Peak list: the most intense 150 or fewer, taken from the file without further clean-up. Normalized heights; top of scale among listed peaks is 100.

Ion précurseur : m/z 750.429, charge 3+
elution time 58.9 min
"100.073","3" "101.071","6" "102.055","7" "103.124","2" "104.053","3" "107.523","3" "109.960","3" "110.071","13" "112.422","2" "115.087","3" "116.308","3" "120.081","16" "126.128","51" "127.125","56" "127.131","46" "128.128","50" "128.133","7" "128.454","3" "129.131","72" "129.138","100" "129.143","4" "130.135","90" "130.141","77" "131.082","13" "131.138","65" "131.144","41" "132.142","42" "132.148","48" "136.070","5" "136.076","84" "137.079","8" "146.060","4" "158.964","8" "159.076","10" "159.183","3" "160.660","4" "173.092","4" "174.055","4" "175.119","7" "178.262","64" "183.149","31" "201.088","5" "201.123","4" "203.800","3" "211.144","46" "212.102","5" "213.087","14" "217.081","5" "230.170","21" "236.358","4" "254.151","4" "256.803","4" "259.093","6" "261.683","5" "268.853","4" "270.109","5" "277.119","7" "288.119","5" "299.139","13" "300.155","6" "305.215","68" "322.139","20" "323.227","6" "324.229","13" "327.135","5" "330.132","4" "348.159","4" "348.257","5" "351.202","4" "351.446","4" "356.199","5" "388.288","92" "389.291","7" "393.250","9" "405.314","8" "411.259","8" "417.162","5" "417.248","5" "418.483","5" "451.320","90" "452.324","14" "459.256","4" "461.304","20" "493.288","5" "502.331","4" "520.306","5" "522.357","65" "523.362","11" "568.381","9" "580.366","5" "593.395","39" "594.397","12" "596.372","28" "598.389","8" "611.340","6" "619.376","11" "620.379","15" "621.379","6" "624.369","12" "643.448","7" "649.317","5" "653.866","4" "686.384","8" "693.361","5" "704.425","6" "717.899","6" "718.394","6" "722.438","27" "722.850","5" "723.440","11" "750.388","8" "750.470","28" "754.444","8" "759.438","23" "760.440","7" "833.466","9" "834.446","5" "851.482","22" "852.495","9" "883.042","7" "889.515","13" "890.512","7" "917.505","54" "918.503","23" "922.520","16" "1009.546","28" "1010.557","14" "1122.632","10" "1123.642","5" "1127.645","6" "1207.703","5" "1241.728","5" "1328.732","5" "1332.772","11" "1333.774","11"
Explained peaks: 451.320 [y1+]; 522.357 [y2+]; 261.683 [y2++]; 593.395 [y3+]; 722.438 [y4+]; 851.482 [y5+]; 922.520 [y6+]; 1009.546 [y7+]; 1122.632 [y8+]; 1332.772 [y10+]; 883.042 [y11++]; 159.076 [b2+]; 322.139 [b3+]; 917.505 [b5+]; 459.256 [b5++]; 1127.645 [b7+]; 704.425 [y4-H2O+]; 833.466 [y5-H2O+]; 834.446 [y5-NH3+]; 889.515 [a5+]; 270.109 [internal SAE-H2O]; 288.119 [internal SAE]; 324.229 [internal PLL]; 330.132 [internal AEE]; 411.259 [internal PLLS]; 417.162 [internal SAEE]; 611.340 [internal PLLSAE]; 643.448 [internal K(tmtpro)PL]; 759.438 [internal YYK(tmtpro)]; 102.055 [Imm-E]; 136.076 [Imm-Y]; 305.215 [cleaved tag]; 126.128 [reporter ion]; 127.125 [reporter ion]; 127.131 [reporter ion]; 128.128 [reporter ion]; 128.133 [reporter ion]; 129.131 [reporter ion]; 129.138 [reporter ion]; 129.143 [reporter ion]; 130.135 [reporter ion]; 130.141 [reporter ion]; 131.138 [reporter ion]; 131.144 [reporter ion]; 132.142 [reporter ion]; 132.148 [reporter ion]; 137.079 [Imm-Y isotope]; 452.324 [y1+ isotope]; 523.362 [y2+ isotope]; 594.397 [y3+ isotope]; 723.440 [y4+ isotope]; 760.440 [internal YYK(tmtpro) isotope]; 890.512 [a5+ isotope]; 918.503 [b5+ isotope]; 1010.557 [y7+ isotope]; 1123.642 [y8+ isotope]; 1333.774 [y10+ isotope]
Proposed peptide: SAYYK(tmtpro)PLLSAEEAAK(tmtpro)
Reliability: almost certain, 99%
Next best: none in contention
Mods: a TMTpro tag on K5 and a TMTpro tag on K15 | Calculated monoisotopic mass: 2248.2600 Da | Bonds covered: 12 of 14 | Observed mass: 2248.265 Da

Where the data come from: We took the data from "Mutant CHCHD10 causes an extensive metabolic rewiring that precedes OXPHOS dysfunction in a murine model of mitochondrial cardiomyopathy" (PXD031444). Sample organism: Mus musculus. Sample details: material: heart. The proteins had been digested by trypsin. Run on Orbitrap Fusion Lumos, fragmented with HCD.